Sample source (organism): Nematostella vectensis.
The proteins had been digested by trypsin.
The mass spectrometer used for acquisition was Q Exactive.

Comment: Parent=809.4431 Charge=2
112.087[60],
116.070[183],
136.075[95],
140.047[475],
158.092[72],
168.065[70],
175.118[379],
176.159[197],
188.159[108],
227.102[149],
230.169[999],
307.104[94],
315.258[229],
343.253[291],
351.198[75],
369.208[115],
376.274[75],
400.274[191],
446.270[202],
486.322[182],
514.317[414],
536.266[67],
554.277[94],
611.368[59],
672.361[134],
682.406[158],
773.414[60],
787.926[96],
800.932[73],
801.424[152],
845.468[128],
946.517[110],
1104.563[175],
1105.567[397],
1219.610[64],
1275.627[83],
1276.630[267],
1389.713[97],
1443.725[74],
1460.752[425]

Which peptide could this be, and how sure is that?
[TMT6plex]-LGNPAYTPEISAR (firm)

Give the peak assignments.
[(112.087, "R-NH3 immonium"), (136.075, "Y immonium"), (158.092, "y1-NH3"), (175.118, "y1"), (227.102, "internal-PE"), (230.169, "tag ion"), (315.258, "a1"), (343.253, "b1"), (400.274, "b2"), (446.270, "y4"), (486.322, "a3"), (514.317, "b3"), (611.368, "b4"), (672.361, "y6"), (682.406, "b5"), (773.414, "y7"), (800.932, "p-NH3²⁺"), (845.468, "b6"), (946.517, "b7"), (1104.563, "y10"), (1275.627, "y12")]